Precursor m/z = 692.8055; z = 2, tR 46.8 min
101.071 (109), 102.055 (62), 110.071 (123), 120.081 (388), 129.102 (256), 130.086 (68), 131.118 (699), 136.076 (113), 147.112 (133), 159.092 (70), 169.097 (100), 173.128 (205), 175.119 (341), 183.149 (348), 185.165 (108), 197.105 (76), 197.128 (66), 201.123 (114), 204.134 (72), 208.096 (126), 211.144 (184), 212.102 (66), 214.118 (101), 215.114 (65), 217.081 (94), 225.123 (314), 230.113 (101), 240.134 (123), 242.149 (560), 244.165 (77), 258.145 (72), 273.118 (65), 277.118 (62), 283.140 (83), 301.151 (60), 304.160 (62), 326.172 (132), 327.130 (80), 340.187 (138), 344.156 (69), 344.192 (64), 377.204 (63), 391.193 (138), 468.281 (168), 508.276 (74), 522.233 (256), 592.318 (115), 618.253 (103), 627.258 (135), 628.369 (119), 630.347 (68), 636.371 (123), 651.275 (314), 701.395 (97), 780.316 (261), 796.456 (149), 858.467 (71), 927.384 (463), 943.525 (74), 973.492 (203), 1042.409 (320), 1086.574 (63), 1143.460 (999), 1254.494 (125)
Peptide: LQTDFEEMSER (very high, 99%)
Bond coverage: 9 of 10 | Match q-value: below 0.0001 | Taxon: Drosophila melanogaster | Neutral mass: 1383.596 Da | Order not fixed by the main ion series: L1-Q2
Annotation: [(1143.460, "y9+"), (242.149, "b2+"), (927.384, "y7+"), (120.081, "imm. F"), (175.119, "y1+"), (1042.409, "y8+"), (225.123, "b2-NH3+"), (651.275, "y5+"), (780.316, "y6+"), (522.233, "y4+"), (391.193, "y3+"), (627.258, "y10-H2O++"), (326.172, "b3-NH3+"), (1254.494, "y10-NH3+"), (101.071, "imm. Q"), (230.113, "QT internal"), (217.081, "TD internal"), (212.102, "QT-H2O internal"), (304.160, "y2+"), (277.118, "FE internal"), (102.055, "imm. E")]

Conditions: The sample is from Drosophila melanogaster. Peptides were produced with trypsin as the protease. The fragmentation method was HCD, and the measurements were made on Q Exactive.